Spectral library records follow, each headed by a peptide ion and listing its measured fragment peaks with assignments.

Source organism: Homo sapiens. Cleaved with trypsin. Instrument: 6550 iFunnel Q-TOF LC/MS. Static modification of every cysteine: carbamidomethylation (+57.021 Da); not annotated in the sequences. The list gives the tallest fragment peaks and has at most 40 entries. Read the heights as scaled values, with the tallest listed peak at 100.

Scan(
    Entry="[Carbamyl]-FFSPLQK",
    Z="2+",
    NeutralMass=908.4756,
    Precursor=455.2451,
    MZ=[120.080, 122.095, 130.086, 163.086, 190.117, 191.080, 215.137, 251.147, 275.173, 294.180, 295.143, 338.153, 340.185, 341.141, 360.223, 368.614, 376.845, 416.232, 421.199, 433.737, 438.734, 440.835, 443.719, 446.738, 450.713, 481.306, 485.307, 487.147, 488.228, 503.262, 532.466, 554.330, 571.914, 572.338, 625.327, 681.324, 719.400, 757.333, 779.325, 795.410],
    y=[50, 15, 14, 100, 11, 78, 12, 16, 13, 13, 22, 18, 12, 9, 15, 9, 15, 9, 20, 20, 15, 9, 15, 10, 21, 9, 20, 17, 14, 21, 20, 9, 12, 98, 14, 11, 29, 11, 11, 12],
    ion=["immonium F", "", "y1-NH3", "a1", "", "b1", "", "", "y2", "", "", "b2", "", "", "", "", "", "", "", "", "", "", "", "prec-NH3^2+", "", "", "y4", "", "", "", "", "y5-H2O", "", "y5", "", "", "y6", "", "", ""]
)
Estimated probability: 85%

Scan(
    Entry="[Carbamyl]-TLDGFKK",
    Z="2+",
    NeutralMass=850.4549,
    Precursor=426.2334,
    MZ=[115.087, 120.079, 128.106, 143.079, 145.059, 147.109, 157.133, 166.086, 175.117, 187.106, 187.140, 201.122, 215.140, 216.077, 257.663, 275.206, 316.630, 325.656, 330.166, 349.623, 358.667, 369.222, 404.729, 416.730, 417.721, 424.224, 430.750, 451.286, 476.284, 479.295, 501.734, 503.296, 504.591, 573.296, 594.330, 595.320, 650.334, 667.336, 707.402, 737.342],
    y=[12, 27, 13, 17, 100, 17, 17, 23, 13, 19, 12, 19, 17, 11, 12, 17, 10, 17, 13, 23, 13, 15, 92, 12, 44, 16, 15, 11, 10, 25, 13, 11, 18, 15, 30, 15, 12, 12, 21, 18],
    ion=["", "immonium F", "", "", "b1", "", "", "", "", "", "", "", "", "", "", "y2", "", "", "", "", "", "", "", "", "prec-NH3^2+", "", "", "", "", "y4", "", "", "", "", "y5", "", "", "", "y6", ""]
)
Estimated probability: 90%

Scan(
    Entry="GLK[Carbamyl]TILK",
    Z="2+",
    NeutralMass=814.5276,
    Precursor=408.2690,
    MZ=[129.099, 136.074, 143.117, 144.108, 147.043, 147.112, 157.131, 159.074, 166.083, 171.111, 177.098, 225.123, 226.124, 227.175, 260.194, 295.093, 295.165, 299.139, 323.220, 343.228, 372.189, 373.278, 385.208, 386.689, 386.767, 387.294, 399.753, 400.667, 474.324, 481.903, 488.304, 504.259, 536.332, 560.780, 628.399, 645.427, 651.369, 652.337, 652.397, 685.418],
    y=[11, 100, 70, 11, 8, 46, 9, 7, 17, 45, 8, 9, 9, 8, 14, 7, 9, 44, 22, 11, 13, 8, 7, 11, 37, 9, 9, 13, 10, 15, 28, 7, 7, 10, 31, 36, 30, 10, 9, 11],
    ion=["", "", "a2", "", "", "y1", "", "", "", "b2", "", "", "", "", "y2", "", "", "", "y5^2+", "", "", "y3", "", "", "", "", "prec-NH3^2+", "", "y4", "", "", "", "", "", "y5-NH3", "y5", "", "", "b6-NH3", ""]
)
Estimated probability: 90%